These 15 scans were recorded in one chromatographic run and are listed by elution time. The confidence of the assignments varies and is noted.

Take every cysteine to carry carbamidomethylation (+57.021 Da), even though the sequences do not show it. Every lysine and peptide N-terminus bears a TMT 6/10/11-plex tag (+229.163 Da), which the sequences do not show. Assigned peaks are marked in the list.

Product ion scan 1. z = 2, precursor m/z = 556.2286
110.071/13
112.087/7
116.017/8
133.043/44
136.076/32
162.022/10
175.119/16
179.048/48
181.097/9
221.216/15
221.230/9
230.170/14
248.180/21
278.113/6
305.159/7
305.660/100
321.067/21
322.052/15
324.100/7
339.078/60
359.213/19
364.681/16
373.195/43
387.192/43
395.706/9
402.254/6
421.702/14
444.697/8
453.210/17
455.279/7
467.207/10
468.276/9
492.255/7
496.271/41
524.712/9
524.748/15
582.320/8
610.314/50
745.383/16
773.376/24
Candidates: not identified

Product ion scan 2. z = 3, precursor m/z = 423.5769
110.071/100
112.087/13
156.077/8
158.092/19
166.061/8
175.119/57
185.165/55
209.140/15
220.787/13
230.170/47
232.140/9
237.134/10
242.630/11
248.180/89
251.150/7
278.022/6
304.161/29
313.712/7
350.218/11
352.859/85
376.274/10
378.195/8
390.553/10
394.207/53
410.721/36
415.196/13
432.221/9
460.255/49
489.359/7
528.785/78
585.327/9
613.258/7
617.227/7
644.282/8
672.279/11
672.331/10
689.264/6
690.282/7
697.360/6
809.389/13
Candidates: no peptide assigned

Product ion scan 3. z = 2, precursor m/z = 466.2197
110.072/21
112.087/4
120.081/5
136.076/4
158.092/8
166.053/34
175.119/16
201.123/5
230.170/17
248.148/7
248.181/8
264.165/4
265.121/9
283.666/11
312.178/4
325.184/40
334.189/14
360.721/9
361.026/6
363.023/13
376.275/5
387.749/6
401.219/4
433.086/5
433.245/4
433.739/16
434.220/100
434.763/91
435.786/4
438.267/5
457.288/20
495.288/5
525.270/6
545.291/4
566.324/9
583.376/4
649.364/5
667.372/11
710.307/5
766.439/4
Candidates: no peptide assigned

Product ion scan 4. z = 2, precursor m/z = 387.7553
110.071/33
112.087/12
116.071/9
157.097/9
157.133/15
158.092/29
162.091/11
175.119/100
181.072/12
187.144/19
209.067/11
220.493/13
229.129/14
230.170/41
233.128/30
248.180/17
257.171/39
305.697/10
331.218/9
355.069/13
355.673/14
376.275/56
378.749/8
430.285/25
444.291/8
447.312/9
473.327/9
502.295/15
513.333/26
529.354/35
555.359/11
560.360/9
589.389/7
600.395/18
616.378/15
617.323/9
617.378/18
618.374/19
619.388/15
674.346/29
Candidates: none found

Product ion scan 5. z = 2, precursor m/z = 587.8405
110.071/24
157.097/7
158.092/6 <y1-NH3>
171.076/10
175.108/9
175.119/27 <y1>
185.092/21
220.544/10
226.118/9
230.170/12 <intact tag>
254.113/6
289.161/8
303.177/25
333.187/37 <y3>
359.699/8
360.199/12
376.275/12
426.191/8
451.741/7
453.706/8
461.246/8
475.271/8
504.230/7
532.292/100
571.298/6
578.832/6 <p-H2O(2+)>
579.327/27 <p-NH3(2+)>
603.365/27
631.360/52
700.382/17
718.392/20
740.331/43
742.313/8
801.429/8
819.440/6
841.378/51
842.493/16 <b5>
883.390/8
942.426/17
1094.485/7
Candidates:
1. RVLEDTGR, 30%
2. another sequence or form, 70%

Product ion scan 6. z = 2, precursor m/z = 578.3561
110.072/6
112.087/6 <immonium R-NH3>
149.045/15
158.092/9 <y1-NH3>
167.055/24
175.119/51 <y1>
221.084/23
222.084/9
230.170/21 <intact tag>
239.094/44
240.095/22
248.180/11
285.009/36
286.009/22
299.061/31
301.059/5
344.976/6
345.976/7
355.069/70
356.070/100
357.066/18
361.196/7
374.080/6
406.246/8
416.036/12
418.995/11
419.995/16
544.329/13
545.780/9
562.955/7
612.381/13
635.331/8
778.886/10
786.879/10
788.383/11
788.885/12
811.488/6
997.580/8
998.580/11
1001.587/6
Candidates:
1. SGVPLGLAGR, 50%
2. another sequence or form, 50%

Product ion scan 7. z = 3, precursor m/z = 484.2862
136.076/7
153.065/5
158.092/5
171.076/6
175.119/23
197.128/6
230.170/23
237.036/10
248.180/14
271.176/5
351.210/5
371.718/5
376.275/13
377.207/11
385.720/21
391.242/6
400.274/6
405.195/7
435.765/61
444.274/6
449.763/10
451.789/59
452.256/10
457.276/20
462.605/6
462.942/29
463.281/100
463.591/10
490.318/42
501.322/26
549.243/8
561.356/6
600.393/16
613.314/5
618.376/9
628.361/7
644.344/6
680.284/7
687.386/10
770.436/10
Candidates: no confident match

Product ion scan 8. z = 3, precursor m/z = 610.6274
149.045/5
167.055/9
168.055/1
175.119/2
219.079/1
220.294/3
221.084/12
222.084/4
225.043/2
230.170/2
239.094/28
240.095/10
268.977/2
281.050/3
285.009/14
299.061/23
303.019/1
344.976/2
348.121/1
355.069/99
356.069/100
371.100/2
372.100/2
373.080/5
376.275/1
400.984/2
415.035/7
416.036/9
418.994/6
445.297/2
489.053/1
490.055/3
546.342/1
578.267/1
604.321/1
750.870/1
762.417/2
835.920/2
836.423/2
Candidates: unassigned

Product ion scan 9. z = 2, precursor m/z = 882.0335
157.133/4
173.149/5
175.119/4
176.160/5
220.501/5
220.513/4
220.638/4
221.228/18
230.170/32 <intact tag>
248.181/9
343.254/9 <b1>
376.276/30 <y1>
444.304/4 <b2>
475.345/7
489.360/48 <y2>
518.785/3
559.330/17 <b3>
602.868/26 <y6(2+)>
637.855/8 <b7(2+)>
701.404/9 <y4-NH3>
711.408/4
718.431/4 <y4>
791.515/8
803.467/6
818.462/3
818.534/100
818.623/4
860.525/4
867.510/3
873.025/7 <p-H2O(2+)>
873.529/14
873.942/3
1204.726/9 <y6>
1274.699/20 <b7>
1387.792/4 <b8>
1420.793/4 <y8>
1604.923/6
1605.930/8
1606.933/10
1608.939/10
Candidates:
1. LTDKENDLK, 80%
2. another sequence or form, 20%

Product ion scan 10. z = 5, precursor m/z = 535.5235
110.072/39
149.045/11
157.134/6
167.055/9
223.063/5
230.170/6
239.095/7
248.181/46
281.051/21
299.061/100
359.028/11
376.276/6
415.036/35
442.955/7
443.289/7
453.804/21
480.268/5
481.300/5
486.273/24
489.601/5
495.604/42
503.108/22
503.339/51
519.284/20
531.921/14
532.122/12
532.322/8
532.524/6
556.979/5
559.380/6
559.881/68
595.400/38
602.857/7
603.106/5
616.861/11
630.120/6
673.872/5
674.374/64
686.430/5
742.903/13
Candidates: no reliable match

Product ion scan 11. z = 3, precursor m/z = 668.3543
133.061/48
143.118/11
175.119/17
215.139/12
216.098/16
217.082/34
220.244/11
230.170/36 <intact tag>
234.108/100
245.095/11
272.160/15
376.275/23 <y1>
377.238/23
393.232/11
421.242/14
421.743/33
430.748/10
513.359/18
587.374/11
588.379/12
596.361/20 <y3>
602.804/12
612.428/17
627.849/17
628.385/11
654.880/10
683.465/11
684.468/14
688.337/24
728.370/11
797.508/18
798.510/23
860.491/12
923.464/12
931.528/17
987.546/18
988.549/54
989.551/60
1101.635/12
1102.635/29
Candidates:
1. IAMASNPMGGTFGYK, 30%
2. VWASPFTFRSFSWR, 15%
3. another sequence or form, 55%
The evidence is split between these peptides.

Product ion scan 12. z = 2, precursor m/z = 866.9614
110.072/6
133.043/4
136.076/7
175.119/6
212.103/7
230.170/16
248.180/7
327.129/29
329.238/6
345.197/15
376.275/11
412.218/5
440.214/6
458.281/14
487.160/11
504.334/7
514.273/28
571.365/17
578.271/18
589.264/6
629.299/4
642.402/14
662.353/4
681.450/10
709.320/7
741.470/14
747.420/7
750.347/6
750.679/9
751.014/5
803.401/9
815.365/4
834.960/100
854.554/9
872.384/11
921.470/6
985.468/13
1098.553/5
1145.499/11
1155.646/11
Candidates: no peptide assigned

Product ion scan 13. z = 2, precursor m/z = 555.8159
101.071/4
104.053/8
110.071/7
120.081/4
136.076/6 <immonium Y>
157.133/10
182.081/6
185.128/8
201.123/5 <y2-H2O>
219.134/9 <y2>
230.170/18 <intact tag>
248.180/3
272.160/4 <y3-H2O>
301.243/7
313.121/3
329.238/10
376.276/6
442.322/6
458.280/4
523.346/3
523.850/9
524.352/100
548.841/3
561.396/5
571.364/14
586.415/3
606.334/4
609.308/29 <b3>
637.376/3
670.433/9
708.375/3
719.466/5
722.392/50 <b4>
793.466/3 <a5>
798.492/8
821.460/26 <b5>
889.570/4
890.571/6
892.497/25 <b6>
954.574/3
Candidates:
1. TYDLVALS, 65%
2. another sequence or form, 35%

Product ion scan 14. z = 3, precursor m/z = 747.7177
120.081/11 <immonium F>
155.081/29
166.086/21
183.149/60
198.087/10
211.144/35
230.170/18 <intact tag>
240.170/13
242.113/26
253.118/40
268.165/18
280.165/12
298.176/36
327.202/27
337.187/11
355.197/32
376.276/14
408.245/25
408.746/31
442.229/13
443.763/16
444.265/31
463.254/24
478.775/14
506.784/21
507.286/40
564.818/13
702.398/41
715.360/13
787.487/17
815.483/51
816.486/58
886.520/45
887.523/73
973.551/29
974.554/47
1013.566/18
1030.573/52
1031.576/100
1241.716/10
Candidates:
1. FLYDIESLADRDTPSNR, 60%
2. another sequence or form, 40%

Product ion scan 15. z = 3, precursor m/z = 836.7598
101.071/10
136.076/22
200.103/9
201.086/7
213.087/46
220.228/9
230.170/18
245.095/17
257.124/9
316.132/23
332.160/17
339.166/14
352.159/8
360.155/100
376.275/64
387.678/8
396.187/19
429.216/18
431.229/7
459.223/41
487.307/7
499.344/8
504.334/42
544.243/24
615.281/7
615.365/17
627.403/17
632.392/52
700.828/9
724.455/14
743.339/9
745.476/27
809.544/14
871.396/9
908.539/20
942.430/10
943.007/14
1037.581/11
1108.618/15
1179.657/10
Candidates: none found

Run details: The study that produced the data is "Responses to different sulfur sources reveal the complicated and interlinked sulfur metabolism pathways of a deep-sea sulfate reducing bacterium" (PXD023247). The sample was prepared from Oceanidesulfovibrio marinus. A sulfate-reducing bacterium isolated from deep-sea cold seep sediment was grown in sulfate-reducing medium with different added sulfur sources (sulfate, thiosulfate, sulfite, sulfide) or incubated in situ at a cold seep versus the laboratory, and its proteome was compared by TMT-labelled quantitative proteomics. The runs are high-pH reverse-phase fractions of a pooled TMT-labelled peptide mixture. Proteins were proteolysed with trypsin. Fragmentation was carried out by HCD, with Q Exactive Plus as the instrument.